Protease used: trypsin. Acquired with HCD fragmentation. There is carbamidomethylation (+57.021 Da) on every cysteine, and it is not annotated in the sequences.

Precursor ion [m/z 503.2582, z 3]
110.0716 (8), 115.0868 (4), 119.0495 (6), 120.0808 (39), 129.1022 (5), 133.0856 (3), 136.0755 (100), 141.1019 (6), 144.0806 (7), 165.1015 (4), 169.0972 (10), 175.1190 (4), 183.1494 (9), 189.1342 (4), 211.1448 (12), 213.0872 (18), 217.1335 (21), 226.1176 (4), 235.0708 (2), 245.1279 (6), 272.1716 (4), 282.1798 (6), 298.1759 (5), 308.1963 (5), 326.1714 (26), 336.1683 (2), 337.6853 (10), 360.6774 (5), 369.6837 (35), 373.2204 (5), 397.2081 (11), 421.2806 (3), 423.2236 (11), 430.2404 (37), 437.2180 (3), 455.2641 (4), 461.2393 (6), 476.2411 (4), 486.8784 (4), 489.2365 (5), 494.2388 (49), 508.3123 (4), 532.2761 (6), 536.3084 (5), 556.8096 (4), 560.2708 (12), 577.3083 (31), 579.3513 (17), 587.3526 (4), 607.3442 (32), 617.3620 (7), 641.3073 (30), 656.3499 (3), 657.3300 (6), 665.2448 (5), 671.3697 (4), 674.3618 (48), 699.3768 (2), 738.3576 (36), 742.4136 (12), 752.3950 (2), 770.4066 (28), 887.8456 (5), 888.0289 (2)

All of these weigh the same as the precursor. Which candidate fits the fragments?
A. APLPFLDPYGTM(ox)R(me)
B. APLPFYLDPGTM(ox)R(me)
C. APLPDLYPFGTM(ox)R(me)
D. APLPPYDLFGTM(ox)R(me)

C.

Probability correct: 0.99
Peak identities: {"136.0755": "imm Y", "494.2388": "y4", "674.3618": "y6-CH4SO", "120.0808": "imm F", "430.2404": "y4-CH4SO", "738.3576": "y6", "369.6837": "y6++", "607.3442": "b6", "577.3083": "y5-CH4SO", "641.3073": "y5", "770.4066": "b7", "326.1714": "internal LPD", "217.1335": "internal PF-CO", "213.0872": "internal PD", "579.3513": "a6", "211.1448": "internal PL", "742.4136": "a7", "423.2236": "internal PLPD", "169.0972": "b2", "337.6853": "y6-CH4SO++", "183.1494": "internal PL-CO", "141.1019": "a2", "245.1279": "internal PF", "282.1798": "b3", "308.1963": "internal PLP", "489.2365": "internal PDLY", "536.3084": "internal PLPDL", "373.2204": "y3-CH4SO", "360.6774": "y6-H2O++", "189.1342": "y1", "272.1716": "y2-CH4SO", "437.2180": "y3", "336.1683": "y2", "752.3950": "b7-H2O"}